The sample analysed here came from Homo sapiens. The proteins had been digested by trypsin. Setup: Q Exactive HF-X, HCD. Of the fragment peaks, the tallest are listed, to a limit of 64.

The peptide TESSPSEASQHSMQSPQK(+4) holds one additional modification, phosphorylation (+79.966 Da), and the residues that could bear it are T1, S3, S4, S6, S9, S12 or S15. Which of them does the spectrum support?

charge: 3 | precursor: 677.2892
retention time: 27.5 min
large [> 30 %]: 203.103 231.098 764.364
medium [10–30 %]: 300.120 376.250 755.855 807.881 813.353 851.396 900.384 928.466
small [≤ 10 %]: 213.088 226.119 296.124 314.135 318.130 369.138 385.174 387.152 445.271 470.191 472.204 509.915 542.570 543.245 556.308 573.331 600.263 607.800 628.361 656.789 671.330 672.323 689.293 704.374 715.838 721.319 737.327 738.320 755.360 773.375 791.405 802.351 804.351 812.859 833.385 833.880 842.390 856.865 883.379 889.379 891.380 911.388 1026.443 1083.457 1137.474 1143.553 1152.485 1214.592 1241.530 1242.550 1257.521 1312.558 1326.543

The site is S15, and the peptide is written TESSPSEASQHSMQS(ph)PQK(+4). The observation of y4+ at 543.245 and y6+ at 802.351 is consistent with S15 and inconsistent with S12. Agreement with y4+ at 543.245, y7+ at 889.379 and y8+ at 1026.443 is found for S15 but not for S9. Fits S15, not S6: y7+ at 889.379, y8+ at 1026.443 and y10+ at 1241.530.

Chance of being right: 99%
Fragment ions: a2+ (203.10) | b2-H2O+ (213.09) | int PQ (226.12) | b2+ (231.10) | int PSE-H2O (296.12) | b3-H2O+ (300.12) | int PSE (314.14) | b3+ (318.13) | y3+ (376.25) | int PSEA (385.17) | b4-H2O+ (387.15) | y4-H3PO4+ (445.27) | int PSEAS (472.20) | y4+ (543.25) | y5-H3PO4+ (573.33) | int PSEASQ (600.26) | y11-H3PO4++ (607.80) | y11++ (656.79) | y12-H3PO4++ (672.32) | y6-H3PO4+ (704.37) | y13-H3PO4++ (715.84) | y12++ (721.32) | y14-H3PO4++ (764.36) | y7-H3PO4+ (791.41) | y6+ (802.35) | y14-H2O++ (804.35) | y15-H3PO4++ (807.88) | y14++ (813.35) | y16-H3PO4++ (851.40) | y15++ (856.87) | y7+ (889.38) | b17-H3PO4++ (891.38) | y16++ (900.38) | y8-H3PO4+ (928.47) | y8+ (1026.44) | y9-NH3+ (1137.47) | y10-H3PO4+ (1143.55) | y11-H3PO4+ (1214.59) | y10+ (1241.53) | y11+ (1312.56)